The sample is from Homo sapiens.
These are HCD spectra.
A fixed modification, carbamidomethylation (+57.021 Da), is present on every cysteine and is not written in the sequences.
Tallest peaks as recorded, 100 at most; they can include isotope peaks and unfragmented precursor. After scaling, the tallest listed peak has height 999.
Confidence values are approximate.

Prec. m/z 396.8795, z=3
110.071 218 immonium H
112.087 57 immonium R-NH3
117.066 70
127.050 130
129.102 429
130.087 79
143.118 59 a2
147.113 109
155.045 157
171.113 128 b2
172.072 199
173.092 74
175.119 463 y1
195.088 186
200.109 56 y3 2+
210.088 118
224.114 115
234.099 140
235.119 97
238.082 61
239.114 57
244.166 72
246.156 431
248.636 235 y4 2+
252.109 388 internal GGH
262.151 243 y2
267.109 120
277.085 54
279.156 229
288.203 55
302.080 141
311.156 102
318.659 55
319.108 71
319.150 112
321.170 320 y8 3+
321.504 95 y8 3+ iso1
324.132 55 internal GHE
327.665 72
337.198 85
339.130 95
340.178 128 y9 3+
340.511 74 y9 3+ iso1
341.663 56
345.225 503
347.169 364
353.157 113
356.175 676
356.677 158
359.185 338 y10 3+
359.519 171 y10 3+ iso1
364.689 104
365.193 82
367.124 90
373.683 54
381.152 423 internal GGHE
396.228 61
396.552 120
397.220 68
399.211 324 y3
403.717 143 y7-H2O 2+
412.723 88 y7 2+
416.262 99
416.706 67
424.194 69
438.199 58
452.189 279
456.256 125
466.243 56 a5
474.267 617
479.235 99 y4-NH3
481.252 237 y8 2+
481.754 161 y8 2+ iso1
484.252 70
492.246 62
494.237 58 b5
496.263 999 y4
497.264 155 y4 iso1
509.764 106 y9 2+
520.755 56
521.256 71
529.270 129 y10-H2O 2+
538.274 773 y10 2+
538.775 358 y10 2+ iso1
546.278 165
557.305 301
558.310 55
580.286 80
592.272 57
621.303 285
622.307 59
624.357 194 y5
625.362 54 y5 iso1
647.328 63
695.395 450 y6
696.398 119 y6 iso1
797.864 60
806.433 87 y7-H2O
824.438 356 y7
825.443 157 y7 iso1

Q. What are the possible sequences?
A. IGGHEAKPHSR
Reliability: 99%